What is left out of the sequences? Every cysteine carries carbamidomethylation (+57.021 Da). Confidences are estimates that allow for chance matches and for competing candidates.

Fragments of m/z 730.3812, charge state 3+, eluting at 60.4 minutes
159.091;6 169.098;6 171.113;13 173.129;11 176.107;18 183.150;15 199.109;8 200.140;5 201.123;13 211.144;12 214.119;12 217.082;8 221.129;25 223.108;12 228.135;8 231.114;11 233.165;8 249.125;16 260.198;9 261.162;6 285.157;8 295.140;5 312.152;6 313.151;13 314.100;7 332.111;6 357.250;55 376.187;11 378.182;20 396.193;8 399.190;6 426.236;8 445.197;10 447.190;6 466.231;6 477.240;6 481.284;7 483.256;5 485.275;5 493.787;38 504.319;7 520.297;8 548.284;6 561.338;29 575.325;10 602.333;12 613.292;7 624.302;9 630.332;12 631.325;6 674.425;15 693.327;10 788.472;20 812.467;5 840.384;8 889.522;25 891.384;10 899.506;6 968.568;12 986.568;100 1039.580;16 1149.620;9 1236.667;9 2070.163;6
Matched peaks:
260.198  y2 +LK
357.250  y3 +P
504.319  y4 +F
561.338  y5 +G
674.425  y6 +L
788.472  y7 +N
889.522  y8 +T
986.568  y9 +P
493.787  y9++
1149.620  y10 +Y
575.325  y10++
1236.667  y11 +S
249.125  b2 +FT
396.193  b3 +F
624.302  b5 +LD
840.384  b7 +SE
968.568  y9-H2O
485.275  y9-NH3++
231.114  b2-H2O
378.182  b3-H2O
693.327  b6-H2O
221.129  a2
171.113  int LG
173.129  int LS-CO
183.150  int PL-CO
199.109  int PT
200.140  int NL-CO
201.123  int LS
211.144  int PL
217.082  int SE
228.135  int NL
233.165  int FL-CO
261.162  int FL
285.157  int NLG
295.140  int PTN-H2O
313.151  int PTN
314.100  int DSE-H2O
332.111  int DSE
376.187  int FLD
426.236  int PTNL
445.197  int LDSE
483.256  int PTNLG
Peptide matches:
#1 FTFLDSELSYPTNLGFPLK 0.99
Mods: none; Theoretical neutral mass: 2188.1092 Da; Share of listed intensity explained: 77%; Precursor neutral mass: 2188.122 Da; Termini: one end was not made by the enzyme

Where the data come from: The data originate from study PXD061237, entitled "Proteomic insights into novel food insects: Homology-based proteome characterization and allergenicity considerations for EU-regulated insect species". The sample: material: dried whole insect powder. Proteolysis was carried out with trypsin. MS instrument: Q Exactive HF.